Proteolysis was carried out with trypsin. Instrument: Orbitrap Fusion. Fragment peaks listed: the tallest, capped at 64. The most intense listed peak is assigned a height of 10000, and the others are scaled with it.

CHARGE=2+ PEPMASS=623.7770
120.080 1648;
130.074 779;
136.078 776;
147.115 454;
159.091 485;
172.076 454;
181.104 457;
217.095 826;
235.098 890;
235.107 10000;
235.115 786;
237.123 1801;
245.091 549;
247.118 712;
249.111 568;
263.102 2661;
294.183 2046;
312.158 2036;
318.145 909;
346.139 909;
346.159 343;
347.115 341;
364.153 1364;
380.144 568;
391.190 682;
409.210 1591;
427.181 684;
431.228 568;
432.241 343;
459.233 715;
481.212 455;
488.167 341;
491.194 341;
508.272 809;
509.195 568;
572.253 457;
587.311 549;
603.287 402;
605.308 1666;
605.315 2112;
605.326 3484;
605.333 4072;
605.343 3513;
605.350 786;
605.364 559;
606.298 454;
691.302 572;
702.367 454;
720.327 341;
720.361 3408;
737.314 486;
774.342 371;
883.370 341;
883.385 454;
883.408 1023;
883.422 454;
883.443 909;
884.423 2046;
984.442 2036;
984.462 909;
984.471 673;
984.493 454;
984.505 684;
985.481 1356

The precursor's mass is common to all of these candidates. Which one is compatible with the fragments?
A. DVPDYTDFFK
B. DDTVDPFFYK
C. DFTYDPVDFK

Chosen: C (DFTYDPVDFK).

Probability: 99%
Fragment matches: imm F at 120.080, imm Y at 136.078, y1 at 147.115, a2 at 235.107, b2-H2O at 245.091, b2 at 263.102, y2 at 294.183, internal DPV at 312.158, b3-H2O at 346.139, b3 at 364.153, internal TYD at 380.144, y3 at 409.210, internal DPVD at 427.181, y4 at 508.272, b4-H2O at 509.195, y5-H2O at 587.311, y5 at 605.326, y6 at 720.361, y7 at 883.422, y8 at 984.471